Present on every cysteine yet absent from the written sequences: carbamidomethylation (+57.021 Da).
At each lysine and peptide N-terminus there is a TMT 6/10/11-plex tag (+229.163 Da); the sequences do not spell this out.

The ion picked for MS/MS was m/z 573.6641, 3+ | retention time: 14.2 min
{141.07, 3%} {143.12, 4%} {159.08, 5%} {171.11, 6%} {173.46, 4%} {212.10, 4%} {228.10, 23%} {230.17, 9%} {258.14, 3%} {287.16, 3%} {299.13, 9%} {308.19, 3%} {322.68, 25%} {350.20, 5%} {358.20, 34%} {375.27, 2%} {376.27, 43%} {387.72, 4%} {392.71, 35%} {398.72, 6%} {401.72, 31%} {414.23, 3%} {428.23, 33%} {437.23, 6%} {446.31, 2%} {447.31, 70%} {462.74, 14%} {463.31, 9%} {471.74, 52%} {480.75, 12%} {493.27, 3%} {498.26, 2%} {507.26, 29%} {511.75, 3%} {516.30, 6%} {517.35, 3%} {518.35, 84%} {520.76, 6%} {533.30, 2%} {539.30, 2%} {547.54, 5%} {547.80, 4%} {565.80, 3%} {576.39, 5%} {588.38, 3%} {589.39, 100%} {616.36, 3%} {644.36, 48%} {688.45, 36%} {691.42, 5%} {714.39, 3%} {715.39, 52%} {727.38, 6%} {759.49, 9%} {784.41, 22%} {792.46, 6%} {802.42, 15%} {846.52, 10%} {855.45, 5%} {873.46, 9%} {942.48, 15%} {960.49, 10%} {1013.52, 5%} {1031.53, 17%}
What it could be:
1. SAGAGAASASAVAAAK (99%)
Theoretical neutral mass: 1717.9728 Da; Precursor error: -1.4 ppm; Intensity explained: 59%; Bonds covered: 11 of 15; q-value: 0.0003; Protein: Putative microtubule binding protein (CTHT_0022150, G0S410); Precursor neutral mass: 1717.970 Da
Peak annotations:
376.27 y1
447.31 y2
518.35 y3
589.39 y4
688.45 y5
759.49 y6
846.52 y7
516.30 b4
644.36 b6
715.39 b7
802.42 b8
873.46 b9
960.49 b10
1031.53 b11
784.41 b8-H2O
855.45 b9-H2O
942.48 b10-H2O
1013.52 b11-H2O
616.36 a6
141.07 int AS-H2O
143.12 int AV-CO
159.08 int AS
171.11 int AV
258.14 int SAV
230.17 intact tag

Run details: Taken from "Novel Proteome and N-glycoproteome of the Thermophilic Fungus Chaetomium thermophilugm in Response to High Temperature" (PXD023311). The sample is from Thermochaetoides thermophila. Sample conditions: strain: CGMCC 3.17990; material: mycelium; medium: CCM medium; time: 3 days growth; temperature: 30, 50 and 55 °C mixed in one TMT set; fraction: 11. The peptides come from proteins digested with trypsin. The spectra come from Q Exactive Plus, and fragmentation was by HCD.